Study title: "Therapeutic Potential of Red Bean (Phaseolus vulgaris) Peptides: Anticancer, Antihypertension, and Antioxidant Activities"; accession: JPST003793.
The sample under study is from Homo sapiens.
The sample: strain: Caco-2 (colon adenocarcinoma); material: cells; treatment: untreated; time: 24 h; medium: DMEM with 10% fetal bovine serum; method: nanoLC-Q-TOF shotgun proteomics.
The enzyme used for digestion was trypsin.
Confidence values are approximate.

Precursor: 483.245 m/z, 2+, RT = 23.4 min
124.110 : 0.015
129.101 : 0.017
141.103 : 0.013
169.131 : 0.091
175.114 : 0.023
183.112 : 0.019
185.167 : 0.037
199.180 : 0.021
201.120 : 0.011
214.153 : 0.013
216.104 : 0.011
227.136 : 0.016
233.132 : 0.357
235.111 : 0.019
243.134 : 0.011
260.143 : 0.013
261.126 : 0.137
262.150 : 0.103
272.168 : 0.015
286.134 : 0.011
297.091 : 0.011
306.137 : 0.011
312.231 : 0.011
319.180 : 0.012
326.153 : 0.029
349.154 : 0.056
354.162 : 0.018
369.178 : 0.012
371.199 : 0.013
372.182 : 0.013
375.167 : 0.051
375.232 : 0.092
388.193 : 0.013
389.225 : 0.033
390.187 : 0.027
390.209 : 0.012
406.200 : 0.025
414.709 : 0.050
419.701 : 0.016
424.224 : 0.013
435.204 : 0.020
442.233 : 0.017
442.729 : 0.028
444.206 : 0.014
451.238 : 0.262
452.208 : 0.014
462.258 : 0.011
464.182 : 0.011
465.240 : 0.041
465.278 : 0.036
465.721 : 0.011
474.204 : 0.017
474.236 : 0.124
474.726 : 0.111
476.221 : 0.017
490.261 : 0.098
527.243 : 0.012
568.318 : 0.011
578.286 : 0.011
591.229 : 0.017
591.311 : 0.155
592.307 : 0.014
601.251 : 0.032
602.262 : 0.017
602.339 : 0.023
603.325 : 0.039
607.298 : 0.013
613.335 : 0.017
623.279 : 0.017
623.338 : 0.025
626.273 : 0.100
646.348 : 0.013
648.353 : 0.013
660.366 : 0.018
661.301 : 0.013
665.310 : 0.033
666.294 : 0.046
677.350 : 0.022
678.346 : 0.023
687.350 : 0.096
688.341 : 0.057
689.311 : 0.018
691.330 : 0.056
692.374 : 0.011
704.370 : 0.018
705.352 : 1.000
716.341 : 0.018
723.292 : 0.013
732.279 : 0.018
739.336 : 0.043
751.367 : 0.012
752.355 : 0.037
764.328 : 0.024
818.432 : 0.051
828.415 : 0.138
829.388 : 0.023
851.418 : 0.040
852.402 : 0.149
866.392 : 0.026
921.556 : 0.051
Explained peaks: a2 233.132; b2 261.126; y2 262.150; b3 375.167; y3 375.232; internal INTD 444.206; prec-CH4SO++ 451.238; prec-H2O++ 474.236; prec-NH3++ 474.726; b4 476.221; y4 490.261; b5-CH4SO 527.243; y5 591.311; y6-H2O 687.350; y6 705.352; y7 818.432
Possible identities:
1. M(+15.99)INTDLSR | almost certain
Formula: C38H68N12O15S
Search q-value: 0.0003
Source protein: Large ribosomal subunit protein uL4 (RPL4, P36578)
Location: 284-291
Precursor neutral mass: 964.475 Da
Order not fixed by the main ion series: S7-R8